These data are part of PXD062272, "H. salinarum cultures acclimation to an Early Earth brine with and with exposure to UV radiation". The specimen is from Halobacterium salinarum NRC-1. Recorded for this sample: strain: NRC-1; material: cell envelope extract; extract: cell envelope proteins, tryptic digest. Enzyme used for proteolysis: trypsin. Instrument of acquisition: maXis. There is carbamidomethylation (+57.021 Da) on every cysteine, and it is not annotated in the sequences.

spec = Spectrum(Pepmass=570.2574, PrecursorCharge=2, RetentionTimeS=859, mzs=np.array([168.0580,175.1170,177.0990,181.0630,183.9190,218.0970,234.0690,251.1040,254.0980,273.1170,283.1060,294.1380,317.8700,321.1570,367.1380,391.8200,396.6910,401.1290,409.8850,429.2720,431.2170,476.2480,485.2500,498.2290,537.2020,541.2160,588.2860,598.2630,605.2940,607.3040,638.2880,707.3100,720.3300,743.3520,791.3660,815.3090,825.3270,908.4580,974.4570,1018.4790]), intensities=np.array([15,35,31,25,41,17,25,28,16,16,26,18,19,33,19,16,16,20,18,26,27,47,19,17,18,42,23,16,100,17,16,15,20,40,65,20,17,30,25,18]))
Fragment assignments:
175.1170	y_1 +R
476.2480	y_4 +SVD
605.2940	y_5 +E
791.3660	y_6 +W
498.2290	y_8++ +GF
273.1170	y_2-NH3
294.1380	y_5-H2O++
ID: SGGFWESVDR
Estimated confidence: near certain
Formula: C50H70N14O17 | Intensity explained: 28% | Cleavages seen: 5 of 9 | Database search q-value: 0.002 | From protein: Protein-export membrane protein SecF (secF, Q9HNQ9) | Location: 208-217 | Taxon: Halobacterium salinarum